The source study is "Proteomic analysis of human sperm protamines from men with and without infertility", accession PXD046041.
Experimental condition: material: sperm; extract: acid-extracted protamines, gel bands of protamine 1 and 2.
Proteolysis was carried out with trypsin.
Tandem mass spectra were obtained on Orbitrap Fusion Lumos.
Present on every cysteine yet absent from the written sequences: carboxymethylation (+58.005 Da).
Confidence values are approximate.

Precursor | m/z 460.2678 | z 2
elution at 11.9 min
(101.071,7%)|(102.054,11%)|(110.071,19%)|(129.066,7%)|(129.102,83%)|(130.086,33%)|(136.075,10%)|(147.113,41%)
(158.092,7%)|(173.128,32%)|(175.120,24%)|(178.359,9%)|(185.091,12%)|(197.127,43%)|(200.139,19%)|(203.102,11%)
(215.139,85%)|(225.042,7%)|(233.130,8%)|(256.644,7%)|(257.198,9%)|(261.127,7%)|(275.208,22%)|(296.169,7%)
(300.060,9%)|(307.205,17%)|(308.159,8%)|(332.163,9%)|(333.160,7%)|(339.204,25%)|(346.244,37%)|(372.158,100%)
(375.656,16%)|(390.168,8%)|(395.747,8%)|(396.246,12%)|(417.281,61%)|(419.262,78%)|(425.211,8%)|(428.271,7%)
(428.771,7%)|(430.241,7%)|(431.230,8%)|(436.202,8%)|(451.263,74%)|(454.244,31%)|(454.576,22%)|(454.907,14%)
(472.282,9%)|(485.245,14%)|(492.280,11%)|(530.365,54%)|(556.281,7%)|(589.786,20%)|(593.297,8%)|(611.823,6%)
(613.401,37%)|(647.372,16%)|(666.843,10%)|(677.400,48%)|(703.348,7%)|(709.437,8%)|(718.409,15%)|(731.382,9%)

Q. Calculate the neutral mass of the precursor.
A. Multiplying (m/z − 1.00728) by 2 gives a neutral mass of 918.521 Da.

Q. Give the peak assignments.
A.
a1	102.054
y1-18	129.102
y1-17	130.086
y1	147.113
int. AK	200.139
a2	215.139
int. IM[Oxidation]-28	233.130
y2-18	257.198
int. IM[Oxidation]	261.127
y2	275.208
y6-64^2	307.205
int. M[Oxidation]LA	332.163
y6^2	339.204
y3	346.244
b3-18	372.158
b3	390.168
y7^2	395.747
y4	417.281
precursor-64^2	428.271
precursor-64^2 M+1	428.771
precursor-18^2	451.263
b4-18	485.245
y5	530.365
b5-18	556.281
y6-64	613.401
y6	677.400

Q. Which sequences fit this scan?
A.
* EIM[Oxidation]LAAKK [0.99]